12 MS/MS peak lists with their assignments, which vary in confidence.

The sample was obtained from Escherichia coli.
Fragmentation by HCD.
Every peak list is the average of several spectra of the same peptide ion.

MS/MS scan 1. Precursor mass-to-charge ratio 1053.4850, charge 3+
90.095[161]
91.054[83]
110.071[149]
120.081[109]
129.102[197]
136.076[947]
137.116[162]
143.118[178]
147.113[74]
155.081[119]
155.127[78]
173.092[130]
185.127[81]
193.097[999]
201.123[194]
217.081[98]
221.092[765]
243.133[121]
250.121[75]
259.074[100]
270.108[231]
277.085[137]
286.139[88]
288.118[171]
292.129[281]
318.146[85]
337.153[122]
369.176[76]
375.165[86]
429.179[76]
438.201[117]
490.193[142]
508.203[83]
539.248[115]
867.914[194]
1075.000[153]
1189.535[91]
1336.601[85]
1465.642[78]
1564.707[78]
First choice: GYATDIEM[+15.9949]IGIEDGIVEFHRNNETTSCK - confident, 99%
Modified residues: oxidation on M8
Calculated mass: 3157.4332 Da
Taxon: Escherichia coli
Stretches of unproven order: G1-Y2, T4-D5, I6-I9, G10-D13, G14-I15, H19-E23
Assigned peaks: imm. H = 110.071, imm. F = 120.081, y(1)-H2O = 129.102, imm. Y = 136.076, y(1) = 147.113, internal AT-H2O = 155.081, internal AT = 173.092, a(2) = 193.097, internal TD = 217.081, b(2) = 221.092, internal IE = 243.133, y(2) = 250.121, internal EM[+15.9949]-H2O = 259.074, internal ATD-H2O = 270.108, internal EM[+15.9949] = 277.085, internal DGI = 286.139, internal ATD = 288.118, b(3) = 292.129, internal M[+15.9949]IG = 318.146, y(3) = 337.153, b(4)-H2O = 375.165, y(4) = 438.201, b(5)-H2O = 490.193, b(5) = 508.203, y(5) = 539.248, y(15)++ = 867.914, y(19)++ = 1075.000, y(10) = 1189.535, y(11) = 1336.601, y(12) = 1465.642, y(13) = 1564.707

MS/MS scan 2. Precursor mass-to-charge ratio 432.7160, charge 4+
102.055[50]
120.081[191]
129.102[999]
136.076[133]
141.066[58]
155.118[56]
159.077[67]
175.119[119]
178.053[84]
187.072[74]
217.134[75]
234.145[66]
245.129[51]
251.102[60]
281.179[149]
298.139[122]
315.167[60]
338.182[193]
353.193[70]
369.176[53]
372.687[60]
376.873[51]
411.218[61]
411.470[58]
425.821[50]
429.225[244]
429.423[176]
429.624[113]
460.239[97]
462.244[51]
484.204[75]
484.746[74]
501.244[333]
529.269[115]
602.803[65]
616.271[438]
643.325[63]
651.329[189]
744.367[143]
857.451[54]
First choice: GVRYLFEC[+57.0215]KDPESK - tentative, 60%; none of these - tentative, 40%
Assigned peaks: imm. E = 102.055, imm. F = 120.081, a(2) = 129.102, imm. Y = 136.076, y(2) = 234.145, y(4) = 460.239

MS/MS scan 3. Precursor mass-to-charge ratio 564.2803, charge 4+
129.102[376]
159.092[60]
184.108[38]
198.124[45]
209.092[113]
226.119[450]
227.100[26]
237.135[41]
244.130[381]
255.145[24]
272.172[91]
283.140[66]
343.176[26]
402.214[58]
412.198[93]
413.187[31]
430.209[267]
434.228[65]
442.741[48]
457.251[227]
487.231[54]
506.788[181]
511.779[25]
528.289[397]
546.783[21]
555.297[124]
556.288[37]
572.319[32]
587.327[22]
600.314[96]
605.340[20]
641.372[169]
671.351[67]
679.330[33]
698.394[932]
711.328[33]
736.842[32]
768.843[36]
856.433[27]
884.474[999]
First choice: HVPGITLDGTGRTNGQDVNM[+15.9949]R - fairly confident, 90%
Modified residues: oxidation on M20
Calculated mass: 2253.0920 Da
Stretches of unproven order: H1-V2, P3-T6, G9-R12, T13-R21
Assigned peaks: b(2) = 237.135, b(12)+++ = 402.214, b(6)-H2O = 587.327, b(6) = 605.340, y(13)-CH4SO++ = 679.330, y(13)++ = 711.328, y(14)-CH4SO++ = 736.842, y(14)++ = 768.843

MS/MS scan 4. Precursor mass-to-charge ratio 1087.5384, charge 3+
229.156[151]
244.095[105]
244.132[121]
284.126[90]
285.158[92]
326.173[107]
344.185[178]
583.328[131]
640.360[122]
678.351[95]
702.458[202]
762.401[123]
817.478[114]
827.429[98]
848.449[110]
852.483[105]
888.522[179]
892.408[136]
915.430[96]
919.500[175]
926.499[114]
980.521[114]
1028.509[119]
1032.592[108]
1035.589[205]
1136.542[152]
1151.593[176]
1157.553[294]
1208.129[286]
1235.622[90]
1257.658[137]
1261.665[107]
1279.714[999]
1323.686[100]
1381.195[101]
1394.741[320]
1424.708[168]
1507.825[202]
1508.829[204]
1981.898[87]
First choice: HLAEFWMLEPEVAFAN[+0.9840]LNDIAGLAEAM[+15.9949]LK - fairly confident, 85%; HLAEFWMLEPEVAFANLN[+0.9840]DIAGLAEAM[+15.9949]LK - doubtful, 5%
The peaks do not settle the modification site.
Modified residues: deamidation on N16 and oxidation on M27
Calculated mass: 3259.5934 Da
Taxon: Escherichia coli
Stretches of unproven order: H1-M7, P10-L17, N18-D19, A24-K29
Assigned peaks for the first candidate: internal PEV = 326.173, y(6) = 678.351, y(8) = 848.449, b(7) = 915.430, y(9) = 919.500, b(8) = 1028.509, y(10) = 1032.592, b(9) = 1157.553, b(22)++ = 1235.622, y(12) = 1261.665, y(24)-NH3++ = 1323.686

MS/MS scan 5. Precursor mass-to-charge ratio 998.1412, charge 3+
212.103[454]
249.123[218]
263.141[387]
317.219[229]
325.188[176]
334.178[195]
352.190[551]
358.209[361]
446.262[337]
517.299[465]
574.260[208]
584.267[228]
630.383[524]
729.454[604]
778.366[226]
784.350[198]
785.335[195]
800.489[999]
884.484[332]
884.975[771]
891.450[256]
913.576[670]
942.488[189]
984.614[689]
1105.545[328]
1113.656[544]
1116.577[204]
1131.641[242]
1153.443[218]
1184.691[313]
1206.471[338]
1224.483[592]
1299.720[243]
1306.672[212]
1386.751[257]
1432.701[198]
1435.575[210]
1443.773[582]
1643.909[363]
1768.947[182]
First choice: GMN[+0.9840]TAVGDEGGYAPN[+0.9840]LGSN[+0.9840]AEALAVIAEAVK - confident, 99%
Modified residues: deamidation on N3, deamidation on N15 and deamidation on N19
Calculated mass: 2991.4019 Da
Taxon: Escherichia coli
Stretches of unproven order: G1-Y12, P14-L16, A29-K31
Assigned peaks: y(3) = 317.219, y(4) = 446.262, y(5) = 517.299, y(6) = 630.383, y(7) = 729.454, y(8) = 800.489, y(18)++ = 884.975, y(9) = 913.576, y(10) = 984.614, y(11) = 1113.656, b(12) = 1153.443, y(12) = 1184.691, b(13)-H2O = 1206.471, b(13) = 1224.483, y(13) = 1299.720, y(14) = 1386.751, y(15) = 1443.773, y(18) = 1768.947

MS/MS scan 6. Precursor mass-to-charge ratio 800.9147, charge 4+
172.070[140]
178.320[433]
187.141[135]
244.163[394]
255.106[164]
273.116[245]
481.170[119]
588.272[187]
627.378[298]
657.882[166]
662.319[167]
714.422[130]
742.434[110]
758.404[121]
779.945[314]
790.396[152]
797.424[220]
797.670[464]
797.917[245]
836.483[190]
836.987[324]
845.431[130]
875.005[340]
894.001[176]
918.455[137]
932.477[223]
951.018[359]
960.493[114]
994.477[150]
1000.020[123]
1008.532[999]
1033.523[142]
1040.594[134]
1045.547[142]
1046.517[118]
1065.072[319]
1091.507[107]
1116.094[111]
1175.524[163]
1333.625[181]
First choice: HIGPDAAQQQEMLN[+0.9840]AVGAQSLNALTGQIVPK - fairly confident, 85%; none of these - doubtful, 15%
Modified residues: deamidation on N14
Calculated mass: 3199.6296 Da
Taxon: Escherichia coli
Stretches of unproven order: H1-A7, M12-L21, N22-L24, T25-V29, P30-K31
Assigned peaks: y(2) = 244.163, b(11)++ = 588.272, b(7) = 662.319, y(7) = 742.434, b(8) = 790.396, b(9) = 918.455, y(10) = 1040.594, b(10) = 1046.517, b(11) = 1175.524

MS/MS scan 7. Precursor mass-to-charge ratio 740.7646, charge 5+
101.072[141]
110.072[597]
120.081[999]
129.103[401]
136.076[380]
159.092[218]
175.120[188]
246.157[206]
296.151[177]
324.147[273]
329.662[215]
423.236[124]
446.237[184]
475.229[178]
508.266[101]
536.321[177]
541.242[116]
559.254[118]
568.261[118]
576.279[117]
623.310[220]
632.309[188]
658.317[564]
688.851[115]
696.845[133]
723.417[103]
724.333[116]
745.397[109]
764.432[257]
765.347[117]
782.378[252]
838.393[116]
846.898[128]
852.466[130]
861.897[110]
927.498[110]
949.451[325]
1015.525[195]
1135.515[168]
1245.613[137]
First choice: HWAAN[+0.9840]QGWDLN[+0.9840]KDGQIQFVLLKGEPGHPDAEAR - fairly confident, 90%
Modified residues: deamidation on N5 and deamidation on N11
Calculated mass: 3698.7866 Da
Taxon: Escherichia coli
Stretches of unproven order: H1-W2, A3-V19, G23-E24, P25-H27, P28-D29, A30-E31
Assigned peaks: imm. Q = 101.072, imm. H = 110.072, imm. F = 120.081, imm. W = 159.092, y(1) = 175.120, y(2) = 246.157, a(2) = 296.151, b(2) = 324.147, y(6)++ = 329.662, y(4) = 446.237, y(9)++ = 475.229, y(11)-H2O++ = 559.254, y(11)++ = 568.261, y(12)-H2O++ = 623.310, y(12)++ = 632.309, y(6) = 658.317, y(13)++ = 688.851, y(14)++ = 745.397, y(9) = 949.451, y(11) = 1135.515

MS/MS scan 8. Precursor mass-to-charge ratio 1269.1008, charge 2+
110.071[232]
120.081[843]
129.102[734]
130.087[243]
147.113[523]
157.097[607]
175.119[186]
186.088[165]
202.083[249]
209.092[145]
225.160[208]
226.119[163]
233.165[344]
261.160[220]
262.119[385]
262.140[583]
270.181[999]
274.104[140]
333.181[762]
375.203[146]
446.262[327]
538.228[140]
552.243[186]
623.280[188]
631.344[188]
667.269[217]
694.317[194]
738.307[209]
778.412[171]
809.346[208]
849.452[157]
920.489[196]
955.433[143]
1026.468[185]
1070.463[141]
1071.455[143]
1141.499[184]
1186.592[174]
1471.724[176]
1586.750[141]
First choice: GVLFNSGEFN[+0.9840]GLDHEAAFNAIADK - confident, 98%
Modified residues: deamidation on N10
Calculated mass: 2536.1870 Da
Taxon: Escherichia coli
Stretches of unproven order: G1-V2, F4-F9, G11-D13, H14-E15, N19-A20
Assigned peaks: imm. H = 110.071, imm. F = 120.081, a(2) = 129.102, y(1)-NH3 = 130.087, y(1) = 147.113, b(2) = 157.097, internal NA = 186.088, internal NS = 202.083, internal LF-CO = 233.165, internal LF = 261.160, internal FN = 262.119, y(2) = 262.140, b(3) = 270.181, internal SGE = 274.104, y(3) = 333.181, internal LFN = 375.203, y(4) = 446.262, y(6) = 631.344, y(7) = 778.412, y(8) = 849.452, y(9) = 920.489, y(11) = 1186.592, y(14) = 1471.724, y(15) = 1586.750

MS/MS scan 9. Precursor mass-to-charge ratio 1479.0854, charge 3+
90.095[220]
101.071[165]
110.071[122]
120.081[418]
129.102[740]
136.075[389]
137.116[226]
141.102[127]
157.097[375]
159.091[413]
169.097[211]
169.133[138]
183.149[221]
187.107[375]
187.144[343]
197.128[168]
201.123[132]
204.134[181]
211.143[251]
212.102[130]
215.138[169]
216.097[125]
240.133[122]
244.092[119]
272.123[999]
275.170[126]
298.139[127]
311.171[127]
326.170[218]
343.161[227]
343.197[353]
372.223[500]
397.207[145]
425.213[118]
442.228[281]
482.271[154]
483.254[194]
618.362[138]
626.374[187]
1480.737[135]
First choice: GVDVVAYANQDLVYSDLAAGRLDAALQDEVAASEGFLKQPAGK - tentative, 60%; none of these - tentative, 40%
Assigned peaks: imm. Q = 101.071, imm. F = 120.081, a(2) = 129.102, imm. Y = 136.075, internal PA-CO = 141.102, b(2) = 157.097, internal PA = 169.097, y(2)-NH3 = 187.107, y(2) = 204.134, internal QD-CO = 216.097, internal QD = 244.092, b(3) = 272.123, y(3) = 275.170, y(4) = 372.223, y(5)-NH3 = 483.254

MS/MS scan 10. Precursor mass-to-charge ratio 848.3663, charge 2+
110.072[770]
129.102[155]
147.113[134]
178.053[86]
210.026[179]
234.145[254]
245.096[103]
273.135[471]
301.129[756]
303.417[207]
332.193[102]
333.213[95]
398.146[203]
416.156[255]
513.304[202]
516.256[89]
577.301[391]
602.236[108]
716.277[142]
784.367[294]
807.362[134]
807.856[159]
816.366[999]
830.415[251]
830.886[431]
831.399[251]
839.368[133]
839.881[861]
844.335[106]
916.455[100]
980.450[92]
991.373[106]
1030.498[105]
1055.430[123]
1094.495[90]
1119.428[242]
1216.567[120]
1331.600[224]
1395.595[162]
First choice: HYDWNGAM[+15.9949]QPM[+15.9949]VSK - confident, 99%
Modified residues: oxidation on M8 and oxidation on M11
Calculated mass: 1694.7181 Da
Taxon: Escherichia coli
Stretches of unproven order: H1-Y2, G6-A7, P10-M11
Assigned peaks: imm. H = 110.072, y(1)-H2O = 129.102, y(1) = 147.113, y(2) = 234.145, internal PM[+15.9949] = 245.096, a(2) = 273.135, b(2) = 301.129, y(3) = 333.213, b(3)-H2O = 398.146, b(3) = 416.156, y(5)-CH4SO = 513.304, y(5) = 577.301, b(4) = 602.236, b(5) = 716.277, p-CH4SO++ = 816.366, p-H2O++ = 839.368, b(7) = 844.335, y(9)-CH4SO = 916.455, y(9) = 980.450, b(8) = 991.373, y(10)-CH4SO = 1030.498, b(9)-CH4SO = 1055.430, y(10) = 1094.495, b(9) = 1119.428, y(11)-CH4SO = 1216.567, y(12)-CH4SO = 1331.600, y(12) = 1395.595

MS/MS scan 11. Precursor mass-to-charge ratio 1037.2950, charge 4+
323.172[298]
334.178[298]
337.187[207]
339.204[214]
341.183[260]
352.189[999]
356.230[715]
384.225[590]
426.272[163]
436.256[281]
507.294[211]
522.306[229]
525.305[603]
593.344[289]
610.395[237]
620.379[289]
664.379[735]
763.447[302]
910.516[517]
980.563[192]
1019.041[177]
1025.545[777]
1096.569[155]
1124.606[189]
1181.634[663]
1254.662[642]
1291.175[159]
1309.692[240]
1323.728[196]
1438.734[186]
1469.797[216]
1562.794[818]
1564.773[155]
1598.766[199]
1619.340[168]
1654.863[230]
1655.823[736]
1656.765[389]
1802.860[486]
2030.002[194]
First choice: GVN[+0.9840]LPGVSIALPALAEKDKQDLIFGC[+57.0215]EQGVDFVAASFIR - fairly confident, 90%
Modified residues: deamidation on N3 and carbamidomethylation on C26
Calculated mass: 4145.1507 Da
Taxon: Escherichia coli
Stretches of unproven order: G1-L4, P5-I9, P12-I23, F24-G25, S36-R39
Assigned peaks: internal PGVS = 341.183, y(4) = 522.306, internal PGVSIA = 525.305, y(5) = 593.344, y(6) = 664.379, y(7) = 763.447, y(8) = 910.516, y(9) = 1025.545, y(10) = 1124.606, y(11) = 1181.634, y(35)+++ = 1254.662, y(12) = 1309.692, y(13) = 1438.734, y(28)++ = 1562.794, y(14) = 1598.766, y(29)++ = 1619.340, y(30)++ = 1654.863, y(16) = 1802.860

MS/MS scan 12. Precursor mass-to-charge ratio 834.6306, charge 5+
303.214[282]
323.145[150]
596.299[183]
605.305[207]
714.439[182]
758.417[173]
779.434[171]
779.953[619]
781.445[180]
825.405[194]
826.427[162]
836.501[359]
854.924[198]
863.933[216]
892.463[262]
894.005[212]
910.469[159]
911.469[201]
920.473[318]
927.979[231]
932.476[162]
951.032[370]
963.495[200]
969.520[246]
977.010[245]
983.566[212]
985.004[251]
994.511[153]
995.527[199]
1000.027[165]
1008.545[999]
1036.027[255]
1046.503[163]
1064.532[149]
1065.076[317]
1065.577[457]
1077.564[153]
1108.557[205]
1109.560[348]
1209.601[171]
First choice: GHQVVASSSLVPHNDPTLLFTNAGM[+15.9949]NQFKDVFLGLDKR - tentative, 60%; none of these - tentative, 40%
Assigned peaks: y(2) = 303.214, b(3) = 323.145, b(17)-H2O++ = 854.924, b(17)++ = 863.933, y(15)++ = 892.463, b(18)-H2O++ = 911.469, b(18)++ = 920.473, y(16)++ = 927.979, b(19)++ = 977.010, y(17)++ = 985.004, b(11) = 1065.577